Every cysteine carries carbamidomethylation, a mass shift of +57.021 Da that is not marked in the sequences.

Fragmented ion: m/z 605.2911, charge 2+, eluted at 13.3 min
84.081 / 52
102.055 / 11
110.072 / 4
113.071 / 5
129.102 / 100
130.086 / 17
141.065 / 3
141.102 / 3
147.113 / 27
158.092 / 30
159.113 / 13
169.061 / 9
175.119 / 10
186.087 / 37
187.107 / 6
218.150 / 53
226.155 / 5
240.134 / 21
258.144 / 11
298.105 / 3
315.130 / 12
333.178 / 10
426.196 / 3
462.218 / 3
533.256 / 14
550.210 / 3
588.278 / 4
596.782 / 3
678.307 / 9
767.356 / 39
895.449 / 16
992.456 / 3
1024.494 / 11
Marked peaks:
y1 +K	147.113
y2 +A	218.150
y3 +D	333.178
y4 +E	462.218
y5 +A	533.256
y7 +YA	767.356
y8 +K	895.449
y9 +E	1024.494
b2 +NA	186.087
b3 +E	315.130
y1-H2O	129.102
y1-NH3	130.086
b2-NH3	169.061
b3-NH3	298.105
b4-NH3	426.196
b5-H2O	588.278
a2	158.092
precursor-NH3++	596.782
int. EK-H2O	240.134
int. EK	258.144
immonium K-NH3	84.081
immonium E	102.055
First choice: NAEKYAAEDAK - near certain, 99%
Modified residues: none
Elemental formula: C51H80N14O20
Theoretical neutral mass: 1208.5673 Da
Matched intensity: 88%
Backbone bonds with an ion: 8 of 10
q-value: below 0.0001
Residues whose order the peaks leave open: N1-A2, Y5-A6

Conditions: Sampled organism(s): Dreissena polymorpha. Protein cleavage by trypsin. Acquisition instrument: Q Exactive.